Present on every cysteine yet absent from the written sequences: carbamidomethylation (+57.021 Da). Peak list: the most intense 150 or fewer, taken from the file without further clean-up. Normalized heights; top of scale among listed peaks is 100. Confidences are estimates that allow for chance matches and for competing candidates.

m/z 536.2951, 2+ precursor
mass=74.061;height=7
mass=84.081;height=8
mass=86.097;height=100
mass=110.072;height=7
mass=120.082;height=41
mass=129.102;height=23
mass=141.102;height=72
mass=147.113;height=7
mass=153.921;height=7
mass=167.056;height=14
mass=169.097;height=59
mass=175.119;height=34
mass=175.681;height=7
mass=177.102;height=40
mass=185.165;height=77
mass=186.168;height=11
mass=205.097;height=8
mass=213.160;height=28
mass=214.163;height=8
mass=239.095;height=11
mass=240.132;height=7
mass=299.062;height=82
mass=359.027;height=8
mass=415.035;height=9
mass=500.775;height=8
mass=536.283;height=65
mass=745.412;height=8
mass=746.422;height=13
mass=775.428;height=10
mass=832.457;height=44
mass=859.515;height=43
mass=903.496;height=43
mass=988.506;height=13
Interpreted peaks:
mz,ion
175.119,y1 +R
775.428,y7
832.457,y8 +G
903.496,y9 +A
500.775,y10++ +P
169.097,b2 +AP
240.132,b3 +A
141.102,a2
74.061,T immonium
86.097,L/I immonium
Candidates:
* APAGSTEGILR, probability 99%
Mods: none; Elemental formula: C45H78N14O16; Precursor error: +3.4 ppm; Intensity explained: 42%; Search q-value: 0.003; Order not shown by the fragments: S5-L10

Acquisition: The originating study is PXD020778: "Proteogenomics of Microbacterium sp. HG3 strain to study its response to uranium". The specimen is from Microbacterium sp. Sample conditions: strain: HG3. Proteolysis was carried out with trypsin. Source instrument: Q Exactive HF.